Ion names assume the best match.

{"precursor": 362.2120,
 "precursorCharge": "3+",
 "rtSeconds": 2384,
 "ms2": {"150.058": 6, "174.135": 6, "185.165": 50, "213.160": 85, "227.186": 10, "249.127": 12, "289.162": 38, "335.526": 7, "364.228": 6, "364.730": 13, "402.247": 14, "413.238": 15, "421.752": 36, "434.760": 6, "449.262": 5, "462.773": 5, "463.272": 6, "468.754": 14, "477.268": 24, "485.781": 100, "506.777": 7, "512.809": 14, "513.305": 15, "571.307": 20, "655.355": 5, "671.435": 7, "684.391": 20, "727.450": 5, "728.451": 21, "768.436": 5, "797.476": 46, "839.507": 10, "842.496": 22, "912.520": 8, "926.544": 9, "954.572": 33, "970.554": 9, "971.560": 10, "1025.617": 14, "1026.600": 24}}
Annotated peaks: c8^2 at 485.781 | z7 at 797.476 | c2 at 289.162 | c7^2 at 421.752 | b8^2 at 477.268 | c7 at 842.496 | c6 at 728.451 | z6 at 684.391 | z5 at 571.307 | b7^2 at 413.238 | c3 at 402.247 | b8-NH3^2 at 468.754 | c6^2 at 364.730 | c8 isotope at 971.560 | c8 at 970.554 | c5 at 671.435 | c6-H at 727.450
Possible peptides:
1. DRIIRGNQL, 99%
PTMs: none
Explained intensity: 54%
Cleavages seen: 7 of 8
Protein match: COP9 signalosome complex subunit 4 (COPS4, Q9BT78)
Location: 270-278
Observed mass: 1083.614 Da

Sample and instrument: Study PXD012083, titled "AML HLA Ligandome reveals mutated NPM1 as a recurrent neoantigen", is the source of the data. Species of origin: Homo sapiens. Recorded for this sample: clinical group: acute myeloid leukemia; extract: HLA-bound peptides (immunoprecipitation). The spectra come from peptides that were not subjected to protease digestion. Fragmentation was carried out by EThcD.